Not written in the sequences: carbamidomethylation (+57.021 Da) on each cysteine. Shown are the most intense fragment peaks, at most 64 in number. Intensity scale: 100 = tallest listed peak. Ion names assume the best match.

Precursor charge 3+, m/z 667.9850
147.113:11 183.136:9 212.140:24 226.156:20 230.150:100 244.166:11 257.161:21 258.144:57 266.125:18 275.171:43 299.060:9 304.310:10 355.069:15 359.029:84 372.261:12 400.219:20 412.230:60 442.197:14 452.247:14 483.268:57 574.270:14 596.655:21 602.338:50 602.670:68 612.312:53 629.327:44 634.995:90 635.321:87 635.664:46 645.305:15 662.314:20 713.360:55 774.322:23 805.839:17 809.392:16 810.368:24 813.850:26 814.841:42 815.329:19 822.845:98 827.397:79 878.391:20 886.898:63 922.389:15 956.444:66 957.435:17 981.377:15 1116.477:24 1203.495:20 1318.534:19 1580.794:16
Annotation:
ion	m/z
b2	230.150
y14++	822.845
y7	827.397
y8	956.444
y15++	886.898
y3	412.230
y4	483.268
y2-NH3	258.144
y6	713.360
y5	612.312
y2	275.171
y14-H2O++	813.850
b2-H2O	212.140
y9	1116.477
y7-NH3	810.368
y13++	774.322
y2-H2O	257.161
y15-NH3++	878.391
internal KP	226.156
y10	1203.495
prec-NH3+++	662.314
b7++	400.219
y11	1318.534
internal HQ	266.125
y7-H2O	809.392
internal PTQD	442.197
y1	147.113
Ranking:
#1 TKKPTQDSCENTEAHQK, 0.99
Formula: C80H132N26O32S
Calculated monoisotopic mass: 2000.9222 Da
Error: +5.5 ppm
Explained intensity: 59%
Bonds covered: 14 of 16
Taxon: Homo sapiens

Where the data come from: The sample is from Homo sapiens. Recorded for this sample: strain: U2OS; treatment: hydroxyurea; time: 2 h; extract: His10-SUMO-2 conjugate purification (denaturing). Cleavage enzyme: trypsin. The method of fragmentation was HCD.